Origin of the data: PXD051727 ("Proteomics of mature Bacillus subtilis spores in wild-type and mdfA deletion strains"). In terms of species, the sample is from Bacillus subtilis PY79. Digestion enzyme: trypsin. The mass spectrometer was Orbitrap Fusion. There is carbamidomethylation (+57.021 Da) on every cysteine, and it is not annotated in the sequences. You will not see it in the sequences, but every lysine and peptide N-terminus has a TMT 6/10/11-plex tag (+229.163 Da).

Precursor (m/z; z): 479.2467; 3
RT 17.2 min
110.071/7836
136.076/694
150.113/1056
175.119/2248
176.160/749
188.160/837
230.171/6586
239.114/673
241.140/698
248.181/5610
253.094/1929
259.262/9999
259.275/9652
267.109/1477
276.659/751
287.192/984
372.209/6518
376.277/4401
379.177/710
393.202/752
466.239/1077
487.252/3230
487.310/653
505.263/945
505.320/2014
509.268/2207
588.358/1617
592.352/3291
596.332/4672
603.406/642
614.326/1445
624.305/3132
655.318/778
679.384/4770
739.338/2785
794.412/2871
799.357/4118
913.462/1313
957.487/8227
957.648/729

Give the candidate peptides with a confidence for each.
GW[Dioxidation]HDSSEK [0.90]

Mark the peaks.
y1 (376.277), y2 (505.320), y3 (592.352), y4 (679.384), y5 (794.412), y6 2+ (466.239), b1 (287.192), b2 (505.263), b4 2+ (379.177), y2-H2O (487.310), y6-H2O (913.462), b2-H2O (487.252), b3-H2O (624.305), b4-H2O (739.338), a3 (614.326), imm(H) (110.071), whole tag (230.171)

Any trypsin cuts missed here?
No missed sites.

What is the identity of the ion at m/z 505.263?
m/z 505.263 corresponds to b2, i.e. the first 2 residues (GW), charge 1+.